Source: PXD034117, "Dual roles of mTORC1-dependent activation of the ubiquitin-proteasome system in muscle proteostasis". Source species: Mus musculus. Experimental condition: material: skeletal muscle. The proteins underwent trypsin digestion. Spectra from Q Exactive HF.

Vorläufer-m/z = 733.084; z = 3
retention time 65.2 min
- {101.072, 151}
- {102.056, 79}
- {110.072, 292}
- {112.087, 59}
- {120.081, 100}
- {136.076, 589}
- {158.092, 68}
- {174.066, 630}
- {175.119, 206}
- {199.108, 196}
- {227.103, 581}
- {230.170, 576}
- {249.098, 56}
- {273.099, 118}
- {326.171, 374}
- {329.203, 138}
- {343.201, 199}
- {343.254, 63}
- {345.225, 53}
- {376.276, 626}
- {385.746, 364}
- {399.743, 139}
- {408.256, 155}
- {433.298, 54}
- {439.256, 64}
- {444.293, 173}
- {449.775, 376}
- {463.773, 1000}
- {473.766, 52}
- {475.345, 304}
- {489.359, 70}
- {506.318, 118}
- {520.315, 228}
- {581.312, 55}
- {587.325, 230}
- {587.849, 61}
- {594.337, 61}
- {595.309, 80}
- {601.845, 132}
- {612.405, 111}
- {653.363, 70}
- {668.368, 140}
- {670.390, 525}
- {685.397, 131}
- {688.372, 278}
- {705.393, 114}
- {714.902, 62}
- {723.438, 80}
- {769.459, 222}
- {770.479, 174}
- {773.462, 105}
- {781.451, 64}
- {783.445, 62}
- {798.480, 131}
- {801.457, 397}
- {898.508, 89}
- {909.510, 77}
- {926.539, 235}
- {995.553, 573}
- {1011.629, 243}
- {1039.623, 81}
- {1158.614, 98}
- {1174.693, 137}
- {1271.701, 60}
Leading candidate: [+229.1629]-RGQNIQLYPEVPEVLGR [very high]
Formula: C95[13C]4H162N27[15N]O28 | Calculated monoisotopic mass: 2196.2218 Da | Share of listed intensity explained: 60% | Protein's organism: Mus musculus | Observed mass: 2196.230 Da
Peak labels: {"y(1)": 175.119, "y(3)": 345.225, "y(4)": 444.293, "y(6)": 670.390, "y(7)": 769.459, "y(8)": 898.508, "y(9)": 995.553, "y(10)": 1158.614, "y(11)": 1271.701, "b(4)": 685.397, "b(4) 2+": 343.201, "b(5)": 798.480, "b(5) 2+": 399.743, "b(6)": 926.539, "b(6) 2+": 463.773, "b(7)": 1039.623, "b(7) 2+": 520.315, "b(8) 2+": 601.845, "b(10) 2+": 714.902, "y(1)-NH3": 158.092, "y(6)-NH3": 653.363, "b(4)-NH3": 668.368, "b(5)-NH3": 781.451, "b(6)-NH3": 909.510, "a(5)": 770.479, "a(7)": 1011.629, "int. PE-CO": 199.108, "int. PE": 227.103, "int. PEV": 326.171, "int. PEVL": 439.256, "imm. Q": 101.072, "imm. E": 102.056, "imm. R-NH3": 112.087, "imm. Y": 136.076, "intact tag": 230.170}